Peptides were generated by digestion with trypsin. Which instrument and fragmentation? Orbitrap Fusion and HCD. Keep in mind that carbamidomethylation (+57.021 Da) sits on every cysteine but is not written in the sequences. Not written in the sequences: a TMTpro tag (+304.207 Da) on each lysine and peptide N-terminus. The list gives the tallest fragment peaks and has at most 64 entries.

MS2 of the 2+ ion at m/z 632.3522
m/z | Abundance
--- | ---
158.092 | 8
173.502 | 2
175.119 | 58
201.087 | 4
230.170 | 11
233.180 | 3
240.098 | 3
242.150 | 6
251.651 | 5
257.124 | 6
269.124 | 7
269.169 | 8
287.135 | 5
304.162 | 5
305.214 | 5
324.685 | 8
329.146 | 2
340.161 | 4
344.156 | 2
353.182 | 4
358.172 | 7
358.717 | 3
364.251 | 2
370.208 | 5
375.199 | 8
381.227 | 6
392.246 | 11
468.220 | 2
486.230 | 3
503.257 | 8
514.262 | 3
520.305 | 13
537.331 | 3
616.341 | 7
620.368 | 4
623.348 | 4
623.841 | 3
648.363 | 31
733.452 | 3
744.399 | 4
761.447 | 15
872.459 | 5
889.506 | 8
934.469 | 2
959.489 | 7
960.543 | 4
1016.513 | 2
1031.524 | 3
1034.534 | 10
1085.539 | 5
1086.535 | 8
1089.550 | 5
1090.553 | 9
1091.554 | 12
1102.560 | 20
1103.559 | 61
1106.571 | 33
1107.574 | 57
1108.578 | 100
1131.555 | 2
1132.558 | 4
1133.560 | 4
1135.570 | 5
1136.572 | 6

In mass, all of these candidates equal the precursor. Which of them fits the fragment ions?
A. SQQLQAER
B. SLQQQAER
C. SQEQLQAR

A, SQQLQAER.

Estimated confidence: 99%
Fragment matches: 175.119 y1; 304.162 y2; 375.199 y3; 503.257 y4; 616.341 y5; 744.399 y6; 872.459 y7; 392.246 b1; 520.305 b2; 648.363 b3; 761.447 b4; 889.506 b5; 960.543 b6; 158.092 y1-NH3; 287.135 y2-NH3; 358.172 y3-NH3; 486.230 y4-NH3; 364.251 a1; 620.368 a3; 733.452 a4; 623.348 prec-H2O 2+; 623.841 prec-NH3 2+; 329.146 internal QAE; 370.208 internal QQL; 305.214 whole tag